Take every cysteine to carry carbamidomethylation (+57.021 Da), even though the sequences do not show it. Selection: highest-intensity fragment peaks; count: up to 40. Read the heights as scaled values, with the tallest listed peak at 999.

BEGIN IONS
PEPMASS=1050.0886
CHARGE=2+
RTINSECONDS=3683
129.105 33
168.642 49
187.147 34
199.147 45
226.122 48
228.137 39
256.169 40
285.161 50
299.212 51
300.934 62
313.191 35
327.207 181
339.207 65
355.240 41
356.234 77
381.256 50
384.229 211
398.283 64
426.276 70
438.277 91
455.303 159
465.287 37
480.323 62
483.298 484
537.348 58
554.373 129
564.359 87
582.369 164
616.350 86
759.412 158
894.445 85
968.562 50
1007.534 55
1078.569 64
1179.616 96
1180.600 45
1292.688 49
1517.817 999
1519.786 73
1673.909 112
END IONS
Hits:
#1 VVAGVGVPQLTAIYDAAEVAR: 99%
Modified residues: none
Elemental formula: C94H155N25O29
Calculated monoisotopic mass: 2098.1423 Da
Precursor error: +9.7 ppm
Bond coverage: 10 of 20
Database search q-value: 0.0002
Residues the ladder does not order: A3-G4, P8-L10, Y14-D15, A16-R21
Annotation:
y6: 616.350
y8: 894.445
y9: 1007.534
y10: 1078.569
y11: 1179.616
y14: 1517.817
y14^2+: 759.412
y16: 1673.909
b2: 199.147
b4: 327.207
b5: 426.276
b6: 483.298
b7: 582.369
b6-H2O: 465.287
b7-H2O: 564.359
a4: 299.212
a5: 398.283
a6: 455.303
a7: 554.373
int(PQ): 226.122
int(VAG): 228.137
int(VGV): 256.169
int(AGVG): 285.161
int(GVGV): 313.191
int(PQL): 339.207
int(VPQL): 438.277

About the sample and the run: Sample conditions: material: bacterial cells; medium: meat simulation medium; time: exponential growth phase. Digestion enzyme: trypsin. Fragmentation was carried out by HCD, with Q Exactive HF-X as the instrument.